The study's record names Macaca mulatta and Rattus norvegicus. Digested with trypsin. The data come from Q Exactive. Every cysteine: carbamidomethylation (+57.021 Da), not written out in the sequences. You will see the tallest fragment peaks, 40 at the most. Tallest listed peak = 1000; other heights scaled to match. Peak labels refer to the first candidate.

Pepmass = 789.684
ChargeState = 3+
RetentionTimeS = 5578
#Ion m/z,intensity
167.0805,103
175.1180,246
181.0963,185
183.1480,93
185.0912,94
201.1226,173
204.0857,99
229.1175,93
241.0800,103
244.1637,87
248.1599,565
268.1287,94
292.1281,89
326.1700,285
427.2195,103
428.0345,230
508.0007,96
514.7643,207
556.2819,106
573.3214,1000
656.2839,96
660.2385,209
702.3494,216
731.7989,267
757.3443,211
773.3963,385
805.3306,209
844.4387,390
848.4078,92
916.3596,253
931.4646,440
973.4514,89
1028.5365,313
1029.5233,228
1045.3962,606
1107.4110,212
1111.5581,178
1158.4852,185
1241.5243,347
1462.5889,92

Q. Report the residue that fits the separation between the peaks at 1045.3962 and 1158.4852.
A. A residue mass of 113.0841, that of leucine or isoleucine (L/I), matches the observed gap of 113.0890.

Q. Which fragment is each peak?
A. 573.3214 = y5; 1045.3962 = b8; 248.1599 = y2; 931.4646 = y9; 844.4387 = y8; 773.3963 = y7; 1241.5243 = b10-H3PO4; 326.1700 = internal PLD; 916.3596 = b7; 660.2385 = b5; 514.7643 = y10^2+; 1158.4852 = b9; 1111.5581 = y11-H3PO4; 201.1226 = internal LD-CO; 556.2819 = y11-H3PO4^2+; 167.0805 = internal PS-H2O; 427.2195 = internal PLDT; 185.0912 = internal PS; 229.1175 = internal LD

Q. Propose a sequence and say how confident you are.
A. MEFHDQQELT[Phospho]PSAAEPLDTK (confidence 90%)

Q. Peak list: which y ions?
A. y2, y5, y7, y8, y9 and y10.